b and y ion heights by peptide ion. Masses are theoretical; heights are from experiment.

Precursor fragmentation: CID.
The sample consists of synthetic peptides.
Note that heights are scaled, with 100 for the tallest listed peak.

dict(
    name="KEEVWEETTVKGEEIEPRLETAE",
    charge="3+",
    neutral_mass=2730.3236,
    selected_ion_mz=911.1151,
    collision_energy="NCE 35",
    m_z=[387.187, 465.714, 486.256, 516.238, 529.280, 562.272, 616.296, 658.322, 672.335, 686.833, 708.854, 718.373, 750.881, 773.375, 800.415, 801.378, 815.426, 837.896, 850.939, 894.439, 901.463, 930.420, 944.468, 958.960, 965.984, 1007.486, 1030.505, 1031.468, 1057.552, 1085.537, 1123.545, 1132.516, 1142.079, 1173.079, 1186.595, 1206.600, 1231.584, 1237.600, 1257.124, 1292.642, 1302.122, 1315.638, 1359.679, 1372.659, 1500.754, 1545.743, 1599.822],
    relInt=[3, 1, 7, 2, 1, 1, 2, 3, 9, 13, 8, 3, 22, 13, 11, 20, 100, 33, 2, 13, 9, 8, 32, 39, 13, 1, 22, 14, 31, 5, 52, 10, 4, 32, 24, 14, 38, 34, 6, 22, 72, 8, 11, 49, 9, 2, 1],
    annotation=["b3", "b7(2+)", "b4", "b8(2+)", "y9(2+)", "y5", "b10(2+)", "y11(2+)", "b5", "y12(2+)", "b12(2+)", "y6", "y13(2+)", "b13(2+)", "y14(2+)", "b6", "y7", "b14(2+)", "y15(2+)", "b15(2+)", "y16(2+)", "b7", "y8", "b16(2+)", "y17(2+)", "b17(2+)", "y18(2+)", "b8", "y9", "b18(2+)", "y19(2+)", "b9", "b19(2+)", "y20(2+)", "y10", "b20(2+)", "b10", "y21(2+)", "b21(2+)", "b22(2+)", "y22(2+)", "y11", "b11", "y12", "y13", "b13", "y14"]
)

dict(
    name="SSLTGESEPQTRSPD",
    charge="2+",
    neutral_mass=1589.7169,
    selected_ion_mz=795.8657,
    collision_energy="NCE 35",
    m_z=[231.098, 288.155, 318.130, 389.203, 400.698, 446.225, 465.220, 474.231, 573.257, 575.278, 601.768, 637.305, 652.292, 662.299, 680.821, 703.337, 708.834, 729.347, 752.350, 800.390, 888.395, 929.432, 1016.464, 1117.501, 1145.507, 1202.528, 1273.602, 1303.576, 1360.634],
    relInt=[15, 3, 19, 10, 2, 3, 6, 31, 2, 48, 3, 6, 28, 32, 39, 8, 33, 44, 6, 36, 4, 32, 72, 19, 13, 36, 49, 8, 100],
    annotation=["y2", "b3", "y3", "b4", "y7(2+)", "b5", "y8(2+)", "y4", "y10(2+)", "y5", "y11(2+)", "b12(2+)", "y12(2+)", "b7", "b13(2+)", "y6", "y13(2+)", "b14(2+)", "y14(2+)", "y7", "b9", "y8", "y9", "b11", "y10", "y11", "b12", "y12", "b13"]
)

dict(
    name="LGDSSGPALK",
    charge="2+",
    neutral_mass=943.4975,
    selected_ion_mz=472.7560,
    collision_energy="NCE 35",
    m_z=[147.113, 171.113, 243.158, 260.197, 286.140, 286.674, 331.234, 373.172, 387.703, 416.214, 428.287, 460.204, 485.308, 517.225, 572.340, 614.278, 659.372, 685.315, 774.399, 798.399, 831.421],
    relInt=[14, 27, 2, 15, 40, 5, 2, 34, 10, 5, 15, 29, 100, 5, 77, 2, 53, 8, 76, 32, 58],
    annotation=["y1", "b2", "y5(2+)", "y2", "b3", "y6(2+)", "y3", "b4", "y8(2+)", "y9(2+)", "y4", "b5", "y5", "b6", "y6", "b7", "y7", "b8", "y8", "b9", "y9"]
)

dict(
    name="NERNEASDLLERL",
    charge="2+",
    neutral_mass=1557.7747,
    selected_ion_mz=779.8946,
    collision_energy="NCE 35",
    m_z=[288.203, 357.662, 400.194, 417.246, 458.691, 514.237, 515.233, 530.330, 643.279, 658.352, 714.317, 758.441, 801.349, 845.473, 916.375, 1029.460, 1045.552, 1142.544, 1159.595, 1271.586, 1315.696],
    relInt=[5, 1, 5, 4, 3, 4, 3, 14, 79, 37, 37, 11, 3, 8, 100, 9, 7, 11, 12, 12, 1],
    annotation=["y2", "b6(2+)", "b3", "y3", "b8(2+)", "b4", "b9(2+)", "y4", "b5", "y11(2+)", "b6", "y6", "b7", "y7", "b8", "b9", "y9", "b10", "y10", "b11", "y11"]
)

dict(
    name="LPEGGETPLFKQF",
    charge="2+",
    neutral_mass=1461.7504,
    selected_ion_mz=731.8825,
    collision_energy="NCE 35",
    m_z=[211.144, 294.145, 340.187, 397.208, 422.240, 454.230, 533.782, 569.308, 583.272, 585.314, 626.814, 649.343, 675.340, 682.392, 684.320, 779.445, 781.373, 880.493, 894.457, 1009.535, 1041.525, 1066.557, 1123.578, 1169.620, 1252.621, 1297.679],
    relInt=[1, 10, 5, 2, 22, 3, 2, 15, 15, 6, 7, 100, 74, 9, 22, 44, 6, 13, 24, 3, 38, 4, 15, 61, 9, 2],
    annotation=["b2", "y2", "b3", "b4", "y3", "b5", "y9(2+)", "y4", "b6", "b11(2+)", "y11(2+)", "b12(2+)", "y12(2+)", "y5", "b7", "y6", "b8", "y7", "b9", "y8", "b10", "y9", "y10", "b11", "y11", "b12"]
)